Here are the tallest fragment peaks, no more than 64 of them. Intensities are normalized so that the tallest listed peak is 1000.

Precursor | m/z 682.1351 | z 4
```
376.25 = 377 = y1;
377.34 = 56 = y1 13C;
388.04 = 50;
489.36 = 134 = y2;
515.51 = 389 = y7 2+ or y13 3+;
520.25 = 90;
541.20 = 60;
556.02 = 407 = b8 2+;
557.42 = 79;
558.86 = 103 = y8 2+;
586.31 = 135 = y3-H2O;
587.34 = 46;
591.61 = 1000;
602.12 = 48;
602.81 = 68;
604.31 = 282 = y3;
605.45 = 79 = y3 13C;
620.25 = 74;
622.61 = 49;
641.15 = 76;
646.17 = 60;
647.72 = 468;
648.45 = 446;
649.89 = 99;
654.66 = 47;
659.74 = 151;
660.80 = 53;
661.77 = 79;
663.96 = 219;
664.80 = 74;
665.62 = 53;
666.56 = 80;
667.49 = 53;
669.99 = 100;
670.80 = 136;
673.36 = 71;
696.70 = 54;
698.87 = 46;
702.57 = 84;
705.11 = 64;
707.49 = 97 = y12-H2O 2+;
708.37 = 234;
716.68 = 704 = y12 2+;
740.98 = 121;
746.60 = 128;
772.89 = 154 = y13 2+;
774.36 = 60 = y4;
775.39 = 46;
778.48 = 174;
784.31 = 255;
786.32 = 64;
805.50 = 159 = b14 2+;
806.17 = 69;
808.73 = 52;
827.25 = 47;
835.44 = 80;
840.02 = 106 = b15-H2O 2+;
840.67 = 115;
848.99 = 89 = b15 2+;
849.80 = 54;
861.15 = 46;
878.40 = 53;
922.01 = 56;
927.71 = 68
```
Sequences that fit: {"[TMT6plex]-YVASYLLAALGGNSSPSAK[Acetyl]DIK[TMT6plex]": "99%"}
Modifications: a TMT 6/10/11-plex tag on the N-terminus, acetylation on K19 and a TMT 6/10/11-plex tag on K22
Chemical formula: C118[13C]8H203N27[15N]2O37
Error: +0.3 ppm
Bonds covered: 9 of 21
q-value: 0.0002
Organism: Homo sapiens
Order taken from the database: Y1-A8, G11-S14, P16-A18

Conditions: This sample is of Homo sapiens origin. Sample conditions: material: cells; health: high grade serous ovarian cancer; extract: acetyl-lysine peptide enrichment (acetylome); multiplexed conditions: cell line pairs (platinum-sensitive and resistant), carboplatin 8 h, 24 h or vehicle, plus bridge channel. Enzymatic digestion was performed using trypsin. Acquisition details: instrument Orbitrap Fusion, fragmentation CID. The fragment scans are low resolution (about ±0.5 m/z).